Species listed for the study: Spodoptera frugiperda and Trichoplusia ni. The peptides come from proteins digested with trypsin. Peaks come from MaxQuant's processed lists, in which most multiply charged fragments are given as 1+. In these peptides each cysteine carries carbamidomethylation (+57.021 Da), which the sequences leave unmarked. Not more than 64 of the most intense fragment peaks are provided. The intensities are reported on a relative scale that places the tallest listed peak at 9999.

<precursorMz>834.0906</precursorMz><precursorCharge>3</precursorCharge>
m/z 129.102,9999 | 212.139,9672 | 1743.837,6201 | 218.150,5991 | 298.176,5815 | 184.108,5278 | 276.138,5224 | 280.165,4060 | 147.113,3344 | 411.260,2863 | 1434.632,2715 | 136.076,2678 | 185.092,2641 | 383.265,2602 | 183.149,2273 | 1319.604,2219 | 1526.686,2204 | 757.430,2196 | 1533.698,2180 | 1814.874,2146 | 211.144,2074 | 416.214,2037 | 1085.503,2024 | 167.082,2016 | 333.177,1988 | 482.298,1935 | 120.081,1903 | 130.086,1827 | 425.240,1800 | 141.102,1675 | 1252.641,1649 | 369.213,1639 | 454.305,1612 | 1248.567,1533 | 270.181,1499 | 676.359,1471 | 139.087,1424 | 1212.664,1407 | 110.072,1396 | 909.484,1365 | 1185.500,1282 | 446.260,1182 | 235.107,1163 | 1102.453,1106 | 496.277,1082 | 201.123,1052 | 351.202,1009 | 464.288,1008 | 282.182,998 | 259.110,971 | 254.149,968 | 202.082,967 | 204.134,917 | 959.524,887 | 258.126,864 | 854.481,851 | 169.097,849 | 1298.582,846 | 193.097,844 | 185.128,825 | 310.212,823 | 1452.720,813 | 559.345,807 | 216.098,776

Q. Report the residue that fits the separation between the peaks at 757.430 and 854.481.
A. Between the peaks lies a gap of 97.051, matching proline (P), for which the residue mass is 97.053.

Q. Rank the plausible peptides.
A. M[+15.9949]KPSLIAPIVDAYCNHDIIDAK
Probability correct: 99%

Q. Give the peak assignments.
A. 110.072 is imm(H); 129.102 is y1-H2O; 130.086 is y1-NH3; 136.076 is imm(Y); 147.113 is y1; 201.123 is y2-NH3; 212.139 is b2-CH4SO; 218.150 is y2; 258.126 is b2-H2O; 259.110 is b2-NH3; 276.138 is b2; 280.165 is internal PSL-H2O; 282.182 is internal IAP; 298.176 is internal PSL; 310.212 is internal PIV; 333.177 is y3; 411.260 is internal PSLI; 425.240 is internal PIVD; 446.260 is y4; 482.298 is internal PSLIA; 496.277 is internal PIVDA; 559.345 is y5; 757.430 is b7; 854.481 is b8; 1085.503 is y9; 1248.567 is y10; 1319.604 is y11; 1434.632 is y12; 1533.698 is y13; 1743.837 is y15; 1814.874 is y16

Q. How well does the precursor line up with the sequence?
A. Taking 834.0907 as the calculated m/z, the error equals -0.1 ppm.